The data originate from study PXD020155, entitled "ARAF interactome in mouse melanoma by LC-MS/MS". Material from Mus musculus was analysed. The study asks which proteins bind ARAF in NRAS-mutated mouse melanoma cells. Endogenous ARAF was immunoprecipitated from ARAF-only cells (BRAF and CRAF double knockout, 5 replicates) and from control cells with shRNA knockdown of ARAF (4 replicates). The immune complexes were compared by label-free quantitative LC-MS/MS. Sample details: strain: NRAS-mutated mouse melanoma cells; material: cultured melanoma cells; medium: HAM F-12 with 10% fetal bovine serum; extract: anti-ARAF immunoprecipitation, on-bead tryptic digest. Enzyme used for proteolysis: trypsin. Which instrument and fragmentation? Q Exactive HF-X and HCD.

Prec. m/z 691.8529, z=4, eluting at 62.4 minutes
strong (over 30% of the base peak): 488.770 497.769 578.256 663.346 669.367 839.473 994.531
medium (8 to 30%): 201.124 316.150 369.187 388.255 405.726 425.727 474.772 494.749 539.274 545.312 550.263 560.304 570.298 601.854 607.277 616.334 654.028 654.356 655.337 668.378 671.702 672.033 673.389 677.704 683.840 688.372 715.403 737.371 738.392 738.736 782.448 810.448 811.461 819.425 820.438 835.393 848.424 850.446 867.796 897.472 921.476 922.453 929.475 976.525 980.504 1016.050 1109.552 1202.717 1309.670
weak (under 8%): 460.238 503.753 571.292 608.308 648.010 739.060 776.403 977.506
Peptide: NRHSLEISSALNM(ox)FNIAPHGPDISK
Confidence: 0.60
Also possible: none
Neutral mass: 2763.382 Da
Interpreted peaks:
y6	616.334
y9	921.476
b6	737.371
b6^2	369.187
b7	850.446
b7^2	425.727
b16^2	922.453
b8-18^2	460.238
b9-18^2	503.753
b10-18^2	539.274
Probably mixed in: RTSPQVLGHILKPGTTESGALSLDPSHIGDLQK, 5+, precursor 691.38. Ions: y3 388.255, y5 560.304, b5 570.298, b6 669.367, y6 673.389, b7 782.448, y7 810.448, b8 839.473, y8 897.472, b9 976.525, y9 994.531, y10 1109.552, y12 1309.670